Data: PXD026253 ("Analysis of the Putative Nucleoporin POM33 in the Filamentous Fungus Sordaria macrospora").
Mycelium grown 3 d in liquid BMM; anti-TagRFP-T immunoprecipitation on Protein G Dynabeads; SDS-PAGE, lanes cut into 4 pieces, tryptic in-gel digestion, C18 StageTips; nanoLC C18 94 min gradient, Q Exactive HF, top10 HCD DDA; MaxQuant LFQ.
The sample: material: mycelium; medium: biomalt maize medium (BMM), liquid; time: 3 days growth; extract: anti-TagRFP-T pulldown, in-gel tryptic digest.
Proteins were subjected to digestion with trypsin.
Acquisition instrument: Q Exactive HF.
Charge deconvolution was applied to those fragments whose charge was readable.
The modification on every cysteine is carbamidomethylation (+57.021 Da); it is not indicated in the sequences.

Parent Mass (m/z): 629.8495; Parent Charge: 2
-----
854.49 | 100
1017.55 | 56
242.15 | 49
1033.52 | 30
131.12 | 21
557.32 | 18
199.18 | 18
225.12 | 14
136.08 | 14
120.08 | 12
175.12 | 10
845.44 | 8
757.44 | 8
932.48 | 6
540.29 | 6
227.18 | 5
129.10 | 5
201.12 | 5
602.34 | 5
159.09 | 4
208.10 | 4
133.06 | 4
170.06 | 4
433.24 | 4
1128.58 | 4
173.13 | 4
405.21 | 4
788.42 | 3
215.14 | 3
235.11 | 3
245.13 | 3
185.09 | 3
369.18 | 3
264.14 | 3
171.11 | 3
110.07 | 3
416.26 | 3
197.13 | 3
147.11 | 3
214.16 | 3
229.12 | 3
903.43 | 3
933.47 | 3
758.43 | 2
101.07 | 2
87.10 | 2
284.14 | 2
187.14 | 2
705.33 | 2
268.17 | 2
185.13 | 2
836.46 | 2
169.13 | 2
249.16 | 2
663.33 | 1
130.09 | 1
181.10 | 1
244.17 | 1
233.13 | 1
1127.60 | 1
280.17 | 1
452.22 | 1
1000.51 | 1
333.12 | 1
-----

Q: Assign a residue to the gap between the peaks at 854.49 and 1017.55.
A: The two peaks differ by 163.06; this matches tyrosine (Y), residue mass 163.06.

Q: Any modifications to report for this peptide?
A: Nope.

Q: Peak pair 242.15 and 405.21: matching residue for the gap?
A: The spacing comes out at 163.06. That corresponds to tyrosine (Y), residue mass 163.06.

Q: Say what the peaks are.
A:
| m/z | ion |
|---|---|
| 175.12 | y1 |
| 557.32 | y4 |
| 757.44 | y6 |
| 854.49 | y7 |
| 1017.55 | y8 |
| 242.15 | b2 |
| 405.21 | b3 |
| 540.29 | y4-NH3 |
| 1127.60 | y9-H2O |
| 1128.58 | y9-NH3 |
| 225.12 | b2-NH3 |
| 214.16 | a2 |
| 173.13 | internal SL-CO |
| 185.09 | internal PS |
| 201.12 | internal SL |
| 284.14 | internal PW |
| 101.07 | imm(Q) |
| 136.08 | imm(Y) |
| 159.09 | imm(W) |

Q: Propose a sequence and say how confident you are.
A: LQYPSLPWVR
Posterior probability: 99%

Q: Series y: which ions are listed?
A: y1, y4, y6, y7 and y8.